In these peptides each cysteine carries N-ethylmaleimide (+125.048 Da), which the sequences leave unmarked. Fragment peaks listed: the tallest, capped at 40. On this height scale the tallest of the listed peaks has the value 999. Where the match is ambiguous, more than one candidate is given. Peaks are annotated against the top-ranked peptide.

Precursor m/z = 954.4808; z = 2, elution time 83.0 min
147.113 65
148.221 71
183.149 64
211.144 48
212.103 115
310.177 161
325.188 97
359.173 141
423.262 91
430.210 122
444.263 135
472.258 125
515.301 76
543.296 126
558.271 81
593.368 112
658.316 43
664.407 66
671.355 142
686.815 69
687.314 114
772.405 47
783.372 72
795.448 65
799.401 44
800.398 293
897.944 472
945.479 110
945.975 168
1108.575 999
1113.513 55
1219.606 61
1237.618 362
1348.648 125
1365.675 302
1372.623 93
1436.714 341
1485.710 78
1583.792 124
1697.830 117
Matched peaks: 147.113 is y1, 310.177 is y2, 423.262 is y3, 593.368 is y5, 664.407 is y6, 795.448 is y7, 1108.575 is y10, 1237.618 is y11, 1365.675 is y12, 1436.714 is y13, 1583.792 is y14, 1697.830 is y15, 897.944 is y16^2, 211.144 is b2, 325.188 is b3, 472.258 is b4, 543.296 is b5, 671.355 is b6, 800.398 is b7, 1372.623 is b13, 1485.710 is b14, 1219.606 is y11-H2O, 1348.648 is y12-NH3, 783.372 is b7-NH3, 183.149 is a2, 444.263 is a4, 515.301 is a5, 772.405 is a7, 945.479 is precursor-H2O^2, 945.975 is precursor-NH3^2, 212.103 is int. PN, 359.173 is int. PNF, 430.210 is int. PNFA, 558.271 is int. PNFAQ, 687.314 is int. PNFAQE
Peptide candidates:
1. LPNFAQEPSEMAGLLYK, probability 0.99
Modifications: none | Formula: C87H134N20O26S | Mass error: -1.5 ppm | Observed mass: 1906.947 Da

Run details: The study's record names Yarrowia lipolytica and Rhodotorula toruloides. Sample conditions: strain: IFO0880; material: cells; method: label-free data-dependent acquisition, Orbitrap Fusion Lumos. Proteins were proteolysed with trypsin. Precursors were fragmented using HCD.